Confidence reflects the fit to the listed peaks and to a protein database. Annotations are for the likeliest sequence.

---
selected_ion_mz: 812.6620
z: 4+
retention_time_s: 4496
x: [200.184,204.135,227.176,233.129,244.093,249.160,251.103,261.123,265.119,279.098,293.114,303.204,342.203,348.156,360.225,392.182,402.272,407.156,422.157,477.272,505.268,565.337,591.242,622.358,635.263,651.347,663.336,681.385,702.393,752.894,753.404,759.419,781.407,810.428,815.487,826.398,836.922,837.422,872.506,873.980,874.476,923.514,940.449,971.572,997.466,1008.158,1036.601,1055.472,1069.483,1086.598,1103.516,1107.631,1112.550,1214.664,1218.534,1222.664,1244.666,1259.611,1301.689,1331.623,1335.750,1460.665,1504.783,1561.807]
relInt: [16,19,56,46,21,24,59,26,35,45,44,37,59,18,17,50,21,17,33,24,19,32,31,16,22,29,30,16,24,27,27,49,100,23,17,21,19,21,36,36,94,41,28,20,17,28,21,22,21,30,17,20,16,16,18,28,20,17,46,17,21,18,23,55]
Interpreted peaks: {"204.14": "y1", "303.20": "y2", "360.23": "y3", "622.36": "y5", "759.42": "y6", "872.51": "y7", "971.57": "y8", "1086.60": "y9", "1214.66": "y10", "1301.69": "y11", "651.35": "y11++", "1561.81": "y13", "781.41": "y13++", "227.18": "b2", "342.20": "b3", "505.27": "b4", "836.92": "y14-H2O++", "837.42": "y14-NH3++", "477.27": "a4", "348.16": "internal PYS", "392.18": "internal LDY", "407.16": "internal NEY", "591.24": "internal PYSQD"}
Hits: {"ILDYINEYKEYLEPYSQDVLHYVGVK(cam)": "50%", "ILDYINEYKEYLEPYSQDVLH(cam)YVGVK": "25%", "another sequence or form": "25%"}
The fragments leave the site open.
Measured neutral mass: 3246.619 Da

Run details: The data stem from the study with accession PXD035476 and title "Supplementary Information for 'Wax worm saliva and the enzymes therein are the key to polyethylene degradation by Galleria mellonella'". The sample was prepared from Galleria mellonella. Sample details: material: saliva; time: larva; medium: beeswax. The proteins were cleaved with trypsin. Data were collected on Q Exactive HF.